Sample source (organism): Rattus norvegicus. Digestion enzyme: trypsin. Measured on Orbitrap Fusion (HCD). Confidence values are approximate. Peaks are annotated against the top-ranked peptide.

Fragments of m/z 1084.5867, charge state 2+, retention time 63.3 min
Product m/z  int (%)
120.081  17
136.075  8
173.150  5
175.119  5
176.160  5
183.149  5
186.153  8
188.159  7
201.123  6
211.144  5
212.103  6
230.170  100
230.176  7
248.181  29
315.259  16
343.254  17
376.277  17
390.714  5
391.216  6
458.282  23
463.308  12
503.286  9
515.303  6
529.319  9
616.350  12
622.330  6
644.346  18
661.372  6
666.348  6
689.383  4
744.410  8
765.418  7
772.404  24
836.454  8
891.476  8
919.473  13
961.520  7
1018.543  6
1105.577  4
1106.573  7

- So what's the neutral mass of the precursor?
  Multiplying (m/z − 1.00728) by 2 gives a neutral mass of 2167.159 Da.

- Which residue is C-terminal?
  K = lysine.

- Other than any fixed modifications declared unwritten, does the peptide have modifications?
  Modified: yes (a TMT 6/10/11-plex tag on the N-terminus and a TMT 6/10/11-plex tag on K15).

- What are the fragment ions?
  * 376.28 = y1
* 463.31 = y2
* 343.25 = b1
* 458.28 = b2
* 515.30 = b3
* 644.35 = b4
* 772.40 = b5
* 919.47 = b6
* 1018.54 = b7
* 1105.58 = b8
* 616.35 = y9-H2O++
* 315.26 = a1
* 744.41 = a5
* 891.48 = a6
* 120.08 = immonium F
* 230.17 = whole tag

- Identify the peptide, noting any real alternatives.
  [+229.1629]-LDGEQFVSLLNEMSK[+229.1629] [99%]

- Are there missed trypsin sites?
  No.

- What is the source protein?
  ATP-binding cassette, subfamily A (ABC1), member 8a (Abca8a, D3ZCF8), residues 821 to 835.

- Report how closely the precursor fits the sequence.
  Calculated m/z 1084.5873 implies an error of -0.6 ppm.